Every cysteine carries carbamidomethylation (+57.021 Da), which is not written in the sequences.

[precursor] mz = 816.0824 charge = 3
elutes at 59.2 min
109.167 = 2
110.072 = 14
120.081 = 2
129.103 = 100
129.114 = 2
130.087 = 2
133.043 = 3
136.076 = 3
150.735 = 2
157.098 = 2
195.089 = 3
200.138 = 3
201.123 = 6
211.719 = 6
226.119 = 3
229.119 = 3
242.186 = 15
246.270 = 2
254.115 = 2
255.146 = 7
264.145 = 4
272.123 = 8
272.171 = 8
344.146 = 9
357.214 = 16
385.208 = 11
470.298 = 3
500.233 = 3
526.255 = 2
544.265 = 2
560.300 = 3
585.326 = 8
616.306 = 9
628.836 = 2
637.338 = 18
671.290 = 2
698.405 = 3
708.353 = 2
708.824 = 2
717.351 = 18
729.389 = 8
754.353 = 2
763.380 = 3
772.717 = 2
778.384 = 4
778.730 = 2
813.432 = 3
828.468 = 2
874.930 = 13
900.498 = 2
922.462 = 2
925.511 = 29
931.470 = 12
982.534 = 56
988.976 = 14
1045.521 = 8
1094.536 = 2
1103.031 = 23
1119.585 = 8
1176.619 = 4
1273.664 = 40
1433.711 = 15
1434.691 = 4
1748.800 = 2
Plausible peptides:
* IKDLDIDTVCPGHGPVLTENPR (0.99)
Calculated monoisotopic mass: 2445.2322 Da
Error: -2.8 ppm
Intensity explained: 68%
Bonds covered: 16 of 21
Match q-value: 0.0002
Protein: Oxidoreductase (CD630_16230, Q186H7)
Observed mass: 2445.225 Da
Explained peaks:
- imm H, 110.072
- imm R, 129.114
- imm C(cam), 133.043
- int(GH), 195.089
- int(TV), 201.123
- int(DL), 229.119
- b(2), 242.186
- y(2)-NH3, 255.146
- y(2), 272.171
- int(DLD), 344.146
- b(3), 357.214
- b(4), 470.298
- y(10)++, 560.300
- b(5), 585.326
- y(5), 616.306
- y(12)++, 637.338
- b(6), 698.405
- y(13)-H2O++, 708.353
- y(13)++, 717.351
- y(6), 729.389
- b(7), 813.432
- y(7), 828.468
- y(16)++, 874.930
- y(17)-H2O++, 922.462
- y(8), 925.511
- y(17)++, 931.470
- y(9), 982.534
- y(18)++, 988.976
- y(19)++, 1045.521
- y(20)-NH3++, 1094.536
- y(20)++, 1103.031
- y(10), 1119.585
- y(11), 1176.619
- y(12), 1273.664
- y(13), 1433.711

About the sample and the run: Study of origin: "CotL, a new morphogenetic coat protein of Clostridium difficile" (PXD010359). Source species: Clostridioides difficile 630. The sample: strain: 630; material: spores; extract: total spore proteins, urea 8 M. Protease used: trypsin. These are HCD spectra acquired on Q Exactive HF.